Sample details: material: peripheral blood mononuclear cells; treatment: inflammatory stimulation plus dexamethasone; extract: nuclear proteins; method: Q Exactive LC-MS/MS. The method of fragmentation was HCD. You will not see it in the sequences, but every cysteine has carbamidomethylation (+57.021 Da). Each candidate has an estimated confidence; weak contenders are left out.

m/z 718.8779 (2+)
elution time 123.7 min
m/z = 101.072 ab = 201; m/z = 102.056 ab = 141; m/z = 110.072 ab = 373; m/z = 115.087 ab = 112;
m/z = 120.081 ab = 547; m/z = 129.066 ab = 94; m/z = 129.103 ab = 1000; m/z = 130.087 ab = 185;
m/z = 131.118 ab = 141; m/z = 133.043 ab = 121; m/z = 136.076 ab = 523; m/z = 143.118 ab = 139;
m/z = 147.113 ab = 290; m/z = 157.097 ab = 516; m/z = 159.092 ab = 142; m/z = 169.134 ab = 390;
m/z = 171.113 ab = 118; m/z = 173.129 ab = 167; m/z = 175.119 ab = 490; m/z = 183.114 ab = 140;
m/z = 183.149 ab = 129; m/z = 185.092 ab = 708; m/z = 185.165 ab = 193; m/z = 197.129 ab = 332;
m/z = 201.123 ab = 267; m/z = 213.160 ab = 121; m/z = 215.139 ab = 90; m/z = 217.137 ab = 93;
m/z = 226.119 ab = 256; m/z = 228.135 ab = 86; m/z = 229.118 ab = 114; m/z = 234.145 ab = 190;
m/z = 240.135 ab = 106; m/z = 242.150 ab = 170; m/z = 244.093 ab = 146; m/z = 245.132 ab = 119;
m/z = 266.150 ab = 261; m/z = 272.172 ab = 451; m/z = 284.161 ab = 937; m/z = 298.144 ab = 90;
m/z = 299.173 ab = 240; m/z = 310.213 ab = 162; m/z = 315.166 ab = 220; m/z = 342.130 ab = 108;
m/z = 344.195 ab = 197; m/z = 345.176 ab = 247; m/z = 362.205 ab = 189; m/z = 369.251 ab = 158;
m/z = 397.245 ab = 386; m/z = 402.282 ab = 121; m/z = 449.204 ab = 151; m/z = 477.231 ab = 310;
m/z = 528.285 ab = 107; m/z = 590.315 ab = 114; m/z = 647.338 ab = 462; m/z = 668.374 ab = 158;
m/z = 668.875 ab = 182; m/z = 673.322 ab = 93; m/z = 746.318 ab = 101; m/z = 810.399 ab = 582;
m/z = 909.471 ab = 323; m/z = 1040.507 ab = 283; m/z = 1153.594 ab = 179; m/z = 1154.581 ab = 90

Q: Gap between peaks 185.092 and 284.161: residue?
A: The separation is 99.069, consistent with valine (V) at residue mass 99.068.

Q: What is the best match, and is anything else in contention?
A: SPVLMVYGLDQSK
Reliability: firm, 99%

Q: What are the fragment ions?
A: 147.113 = y1 | 234.145 = y2 | 362.205 = y3 | 477.231 = y4 | 590.315 = y5 | 647.338 = y6 | 810.399 = y7 | 909.471 = y8 | 1040.507 = y9 | 1153.594 = y10 | 185.092 = b2 | 284.161 = b3 | 397.245 = b4 | 528.285 = b5 | 129.103 = y1-H2O | 130.087 = y1-NH3 | 344.195 = y3-H2O | 345.176 = y3-NH3 | 315.166 = y6-H2O²⁺ | 266.150 = b3-H2O | 157.097 = a2 | 369.251 = a4 | 143.118 = int GL-CO | 169.134 = int PV-CO | 171.113 = int GL | 185.165 = int VL-CO | 197.129 = int PV | 201.123 = int LD-CO | 213.160 = int VL | 217.137 = int LM-CO | 229.118 = int LD | 244.093 = int DQ | 245.132 = int LM | 310.213 = int PVL | 449.204 = int YGLD | 101.072 = immonium Q | 136.076 = immonium Y

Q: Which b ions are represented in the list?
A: b2, b3, b4 and b5.